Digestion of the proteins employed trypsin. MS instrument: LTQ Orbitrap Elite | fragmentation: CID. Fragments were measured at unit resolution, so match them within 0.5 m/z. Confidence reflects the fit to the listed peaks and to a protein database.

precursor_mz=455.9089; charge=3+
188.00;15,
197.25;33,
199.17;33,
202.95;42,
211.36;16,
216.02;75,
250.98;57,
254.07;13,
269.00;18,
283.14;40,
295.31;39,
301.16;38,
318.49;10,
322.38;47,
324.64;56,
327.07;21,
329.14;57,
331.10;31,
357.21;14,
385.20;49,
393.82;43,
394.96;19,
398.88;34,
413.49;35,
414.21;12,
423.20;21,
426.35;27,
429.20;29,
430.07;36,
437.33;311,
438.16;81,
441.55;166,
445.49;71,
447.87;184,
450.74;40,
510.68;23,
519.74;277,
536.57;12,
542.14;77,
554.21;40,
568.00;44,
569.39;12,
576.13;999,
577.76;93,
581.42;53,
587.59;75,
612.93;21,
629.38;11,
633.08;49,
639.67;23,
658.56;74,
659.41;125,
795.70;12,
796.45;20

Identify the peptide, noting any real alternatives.
TNIELHAEVRPS (confidence 0.99)

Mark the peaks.
y2 202.95
b2 216.02
a3 301.16
b3 329.14
y9++ 519.74
b5-NH3 554.21
y10++ 576.13

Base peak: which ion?
Ion: y10++. m/z: 576.13. Corresponds to the last 10 residues (IELHAEVRPS), charge 2+.

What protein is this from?
Vitellogenin (vtg1, Q92093), residues 836 to 847; number of other genes with the same peptide: 42.

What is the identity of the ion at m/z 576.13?
Ion: y10++. m/z: 576.13. Corresponds to the last 10 residues (IELHAEVRPS), charge 2+.

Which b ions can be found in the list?
b2 and b3.